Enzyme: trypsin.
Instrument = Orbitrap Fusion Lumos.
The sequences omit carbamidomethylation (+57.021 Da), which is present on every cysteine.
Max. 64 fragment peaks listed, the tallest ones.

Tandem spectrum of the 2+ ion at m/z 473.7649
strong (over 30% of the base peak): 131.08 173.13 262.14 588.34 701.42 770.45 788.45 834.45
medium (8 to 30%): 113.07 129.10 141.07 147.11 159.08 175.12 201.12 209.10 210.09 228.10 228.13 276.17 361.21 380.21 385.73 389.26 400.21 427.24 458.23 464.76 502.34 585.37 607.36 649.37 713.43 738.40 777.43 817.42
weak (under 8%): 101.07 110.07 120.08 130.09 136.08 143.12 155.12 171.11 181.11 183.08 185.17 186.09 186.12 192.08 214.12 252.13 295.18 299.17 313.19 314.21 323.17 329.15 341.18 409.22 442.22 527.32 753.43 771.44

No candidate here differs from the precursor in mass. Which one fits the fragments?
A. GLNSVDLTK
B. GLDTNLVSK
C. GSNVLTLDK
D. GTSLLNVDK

D
Matches among the b and y ions: 2 for A, 2 for B, 3 for C and 7 for D.

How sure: 0.99
Annotated peaks:
- y1-H2O, 129.10
- y1-NH3, 130.09
- a2, 131.08
- b2-H2O, 141.07
- y1, 147.11
- b2, 159.08
- int SL-CO, 173.13
- int NV-CO, 186.12
- int SL, 201.12
- int NV, 214.12
- b3-H2O, 228.10
- int LN, 228.13
- y2, 262.14
- int SLL, 314.21
- int NVD, 329.15
- b4-H2O, 341.18
- y3, 361.21
- y7-H2O^2+, 385.73
- y4-NH3, 458.23
- parent-H2O^2+, 464.76
- y5, 588.34
- y6, 701.42
- y7, 788.45
Probable co-eluting peptide: IGQM(ox)LLTR [z=2] - b2 171.11, y1 175.12, y2 276.17, b3 299.17, y4 502.34, y5 649.37, y6 777.43, y7 834.45